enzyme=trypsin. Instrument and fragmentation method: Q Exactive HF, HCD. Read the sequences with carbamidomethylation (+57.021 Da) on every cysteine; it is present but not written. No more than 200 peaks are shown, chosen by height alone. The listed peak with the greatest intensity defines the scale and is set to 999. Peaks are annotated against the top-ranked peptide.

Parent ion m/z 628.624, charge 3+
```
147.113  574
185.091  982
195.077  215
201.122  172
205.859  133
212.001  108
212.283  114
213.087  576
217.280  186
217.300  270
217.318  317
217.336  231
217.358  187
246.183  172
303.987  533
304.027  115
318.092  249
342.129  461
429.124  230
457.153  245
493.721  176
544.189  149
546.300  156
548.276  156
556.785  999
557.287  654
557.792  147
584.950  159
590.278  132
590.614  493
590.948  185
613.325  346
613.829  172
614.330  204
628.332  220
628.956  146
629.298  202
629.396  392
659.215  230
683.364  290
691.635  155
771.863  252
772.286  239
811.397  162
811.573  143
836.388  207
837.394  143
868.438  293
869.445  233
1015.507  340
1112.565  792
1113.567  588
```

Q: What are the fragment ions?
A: y1 147.11, a2 185.09, b2-H2O 195.08, b2 213.09, y2 246.18, int DSD 318.09, b3 342.13, b4 457.15, b5 544.19, y4 546.30, y9-NH3^2+ 548.28, y9^2+ 556.79, y9^2+ iso1 557.29, y9^2+ iso2 557.79, y15^3+ 590.28, y10^2+ 613.33, y10^2+ iso1 613.83, y10^2+ iso2 614.33, b6 659.22, y5 683.36, y13^2+ 771.86, b7 772.29, y14^2+ 836.39, y7 868.44, y7 iso1 869.45, y8 1015.51, y9 1112.57, y9 iso1 1113.57

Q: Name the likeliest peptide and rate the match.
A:
* DPEDSDLPFGQHNWVK [0.98]